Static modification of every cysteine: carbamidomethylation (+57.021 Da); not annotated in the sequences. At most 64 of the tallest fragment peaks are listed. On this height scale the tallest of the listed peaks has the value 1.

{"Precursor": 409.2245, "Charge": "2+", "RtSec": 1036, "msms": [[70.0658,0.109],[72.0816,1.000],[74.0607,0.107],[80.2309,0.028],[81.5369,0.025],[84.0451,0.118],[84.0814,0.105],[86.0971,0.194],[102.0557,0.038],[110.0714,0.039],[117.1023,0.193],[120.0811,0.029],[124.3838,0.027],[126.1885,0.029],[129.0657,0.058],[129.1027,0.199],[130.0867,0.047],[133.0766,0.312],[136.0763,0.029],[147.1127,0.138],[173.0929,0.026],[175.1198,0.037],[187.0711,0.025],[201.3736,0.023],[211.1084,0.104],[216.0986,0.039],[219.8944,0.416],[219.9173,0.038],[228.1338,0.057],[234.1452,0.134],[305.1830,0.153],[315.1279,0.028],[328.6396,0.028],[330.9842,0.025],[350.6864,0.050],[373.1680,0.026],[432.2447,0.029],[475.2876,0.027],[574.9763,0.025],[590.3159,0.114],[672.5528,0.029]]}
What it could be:
1. VQDAVASK, probability 98%
Elemental formula: C34H60N10O13 | Calculated mass: 816.4341 Da | Mass error: +0.4 ppm | Intensity explained: 54% | Backbone bonds with an ion: 5 of 7 | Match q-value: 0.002 | Observed mass: 816.434 Da | Residues the ladder does not order: V1-Q2, A4-V5
Labelled peaks: 147.1127 (y1), 234.1452 (y2), 305.1830 (y3), 475.2876 (y5), 590.3159 (y6), 228.1338 (b2), 129.1027 (y1-H2O), 130.0867 (y1-NH3), 350.6864 (y7-H2O²⁺), 211.1084 (b2-NH3), 187.0711 (int. DA), 315.1279 (int. QDA), 72.0816 (V immonium), 84.0451 (Q-NH3 immonium), 84.0814 (K-NH3 immonium)

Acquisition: Sample: Drosophila melanogaster. Sample details: material: flight muscle. Proteins were cut into peptides with trypsin. The peptide ions were fragmented by HCD; the mass spectrometer was Q Exactive HF.